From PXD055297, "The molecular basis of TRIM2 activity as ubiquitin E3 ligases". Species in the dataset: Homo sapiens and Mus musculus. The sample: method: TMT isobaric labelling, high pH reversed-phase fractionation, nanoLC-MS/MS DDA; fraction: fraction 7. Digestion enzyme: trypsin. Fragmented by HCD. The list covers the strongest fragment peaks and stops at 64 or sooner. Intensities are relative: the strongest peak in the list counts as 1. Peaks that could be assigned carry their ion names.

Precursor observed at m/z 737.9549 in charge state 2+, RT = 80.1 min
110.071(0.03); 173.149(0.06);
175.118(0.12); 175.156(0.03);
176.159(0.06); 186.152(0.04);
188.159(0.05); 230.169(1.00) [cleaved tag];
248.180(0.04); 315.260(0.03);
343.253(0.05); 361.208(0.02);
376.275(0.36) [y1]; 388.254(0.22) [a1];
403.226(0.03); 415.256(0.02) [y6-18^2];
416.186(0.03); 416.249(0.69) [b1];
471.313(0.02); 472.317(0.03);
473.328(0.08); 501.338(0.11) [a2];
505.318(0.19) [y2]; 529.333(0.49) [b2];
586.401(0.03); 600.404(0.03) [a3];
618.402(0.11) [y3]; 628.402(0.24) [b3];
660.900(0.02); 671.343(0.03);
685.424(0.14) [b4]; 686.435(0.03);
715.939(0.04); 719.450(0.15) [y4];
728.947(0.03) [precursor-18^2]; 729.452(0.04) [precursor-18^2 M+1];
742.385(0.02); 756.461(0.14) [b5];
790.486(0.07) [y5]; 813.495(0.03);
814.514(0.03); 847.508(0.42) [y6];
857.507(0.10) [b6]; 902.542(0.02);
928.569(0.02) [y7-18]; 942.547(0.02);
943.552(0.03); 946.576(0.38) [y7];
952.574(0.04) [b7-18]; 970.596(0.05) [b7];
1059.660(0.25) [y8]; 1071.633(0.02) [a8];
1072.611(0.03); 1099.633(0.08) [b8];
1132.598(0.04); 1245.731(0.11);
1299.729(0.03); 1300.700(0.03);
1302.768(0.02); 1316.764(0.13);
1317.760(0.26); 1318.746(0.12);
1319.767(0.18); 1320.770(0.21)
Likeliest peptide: [+229.1629]-WIVGATLEK[+229.1629] - very high, 99%
Modifications: a TMT 6/10/11-plex tag on the N-terminus and a TMT 6/10/11-plex tag on K9
Elemental formula: C64[13C]8H117N13[15N]2O17
Calculated monoisotopic mass: 1473.8961 Da
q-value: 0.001
Observed mass: 1473.895 Da
Termini: one end was not made by the enzyme